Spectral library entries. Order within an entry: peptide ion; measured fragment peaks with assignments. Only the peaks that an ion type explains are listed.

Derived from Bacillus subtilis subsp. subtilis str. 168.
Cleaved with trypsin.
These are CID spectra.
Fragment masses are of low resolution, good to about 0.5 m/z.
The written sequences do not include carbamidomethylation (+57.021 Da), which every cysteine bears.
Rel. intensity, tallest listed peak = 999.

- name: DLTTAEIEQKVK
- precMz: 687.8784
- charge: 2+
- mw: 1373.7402
201.06[69] (a(2))
229.16[60] (b(2))
312.12[75] (b(3)-H2O)
330.17[75] (b(3))
374.22[84] (y(3))
413.24[130] (b(4)-H2O)
484.29[128] (b(5)-H2O)
502.33[282] (b(5) or y(4))
523.44[253] (y(9) 2+)
574.05[999] (y(10) 2+)
630.56[534] (y(11) 2+)
679.12[744] (prec-H2O 2+)
744.50[473] (y(6))
745.54[198] (y(6) 13C)
855.52[164] (b(8)-H2O)
873.55[627] (y(7))
874.62[233] (y(7) 13C)
944.65[427] (y(8))
945.63[292] (y(8) 13C)
1045.69[314] (y(9))
1046.61[192] (y(9) 13C)
1146.73[174] (y(10))
1147.71[103] (y(10) 13C)
1228.67[260] (b(11))
1229.67[142] (b(11) 13C)
$$$$
Confidence in the match: 99%

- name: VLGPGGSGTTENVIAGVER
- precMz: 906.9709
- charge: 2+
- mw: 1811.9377
460.31[65] (y(4))
531.36[104] (y(5))
532.36[27] (y(5) 13C)
644.49[96] (y(6))
645.48[25] (y(6) 13C)
708.52[22] (b(9)-H2O)
743.56[23] (y(7))
772.69[386] (y(16) 2+)
792.19[204] (y(17)-H2O 2+)
801.14[999] (y(17) 2+)
857.67[109] (y(8) or y(18) 2+)
898.27[26] (prec-H2O 2+)
986.65[35] (y(9))
987.66[17] (y(9) 13C)
1087.68[55] (y(10))
1088.66[22] (y(10) 13C)
1151.74[13] (b(13)-H2O)
1169.76[30] (b(13))
1188.85[21] (y(11))
1245.80[83] (y(12))
1246.74[54] (y(12) 13C)
1264.75[28] (b(14)-H2O)
1282.70[37] (b(14))
1283.82[15] (b(14) 13C)
1332.83[43] (y(13))
1333.82[20] (y(13) 13C)
1335.82[14] (b(15)-H2O)
1353.84[35] (b(15))
1354.78[18] (b(15) 13C)
1389.83[35] (y(14))
1390.87[16] (y(14) 13C)
$$$$
Confidence in the match: 99%

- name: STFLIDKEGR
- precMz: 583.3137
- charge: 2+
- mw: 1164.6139
232.08[169] (y(2))
318.13[236] (b(3)-H2O)
336.11[110] (b(3))
361.21[56] (y(3))
415.89[142] (y(7) 2+)
431.24[38] (b(4)-H2O)
449.28[155] (b(4))
450.34[25] (b(4) 13C)
489.39[999] (y(4))
490.28[96] (y(4) 13C)
539.92[134] (y(9) 2+)
562.38[66] (b(5))
574.26[318] (prec-H2O 2+)
604.34[456] (y(5))
605.34[127] (y(5) 13C)
677.26[82] (b(6))
678.38[26] (b(6) 13C)
700.46[36] (y(6)-NH3)
717.45[580] (y(6))
718.44[187] (y(6) 13C)
830.54[247] (y(7))
831.66[91] (y(7) 13C)
934.57[148] (b(8))
935.55[64] (b(8) 13C)
977.58[109] (y(8))
978.64[52] (y(8) 13C)
$$$$
Confidence in the match: 99%

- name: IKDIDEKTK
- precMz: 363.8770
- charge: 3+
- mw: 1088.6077
129.07[157] (y(1)-H2O)
242.19[53] (b(2))
244.19[999] (y(4)-H2O 2+)
248.21[42] (y(2))
253.22[449] (y(4) 2+)
339.27[22] (b(3)-H2O)
376.24[34] (y(3))
424.88[444] (y(7) 2+)
472.36[74] (b(8) 2+)
488.97[528] (y(8) 2+)
505.34[57] (y(4))
585.32[491] (b(5))
586.37[107] (b(5) 13C)
620.40[64] (y(5))
621.51[26] (y(5) 13C)
$$$$
Confidence in the match: 99%